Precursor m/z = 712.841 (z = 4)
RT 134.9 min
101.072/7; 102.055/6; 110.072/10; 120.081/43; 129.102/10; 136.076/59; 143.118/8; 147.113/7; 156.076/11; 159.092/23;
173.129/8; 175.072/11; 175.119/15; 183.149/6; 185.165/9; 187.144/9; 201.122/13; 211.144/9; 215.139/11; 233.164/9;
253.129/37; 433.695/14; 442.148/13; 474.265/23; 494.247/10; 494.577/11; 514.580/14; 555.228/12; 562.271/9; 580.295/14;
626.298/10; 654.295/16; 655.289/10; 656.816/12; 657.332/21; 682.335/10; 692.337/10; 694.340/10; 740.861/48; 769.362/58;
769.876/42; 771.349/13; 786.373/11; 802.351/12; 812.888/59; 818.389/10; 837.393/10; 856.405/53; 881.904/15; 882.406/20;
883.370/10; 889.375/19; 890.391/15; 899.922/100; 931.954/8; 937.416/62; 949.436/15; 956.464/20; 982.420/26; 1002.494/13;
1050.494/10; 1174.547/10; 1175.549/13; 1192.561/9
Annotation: 175.119: y1; 474.265: y4; 656.816: y11 2+; 692.337: y12 2+; 740.861: y13 2+; 494.247: y13 3+; 769.362: y14 2+; 812.888: y15 2+; 856.405: y16 2+; 899.922: y17 2+; 956.464: y18 2+; 442.148: b3; 555.228: b4; 654.295: b5; 937.416: b8; 1050.494: b9; 173.129: int. IS-CO; 175.072: int. SS; 201.122: int. IS; 102.055: imm E; 136.076: imm Y; 494.577: y13 3+ isotope
What it could be:
1. YMM[+15.9949]IVDPAISSSGPAGSYRPYDEGLR (possible, 50%)
2. YM[+15.9949]MIVDPAISSSGPAGSYRPYDEGLR (possible, 45%)
Species: Homo sapiens

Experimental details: Species sampled: Homo sapiens. Conditions of this sample: material: FFPE prostate tissue; extract: whole cell protein extract; method: super-SILAC spike-in, SAX fractionation, Q Exactive. The enzyme used for digestion was trypsin. Frag. method: HCD.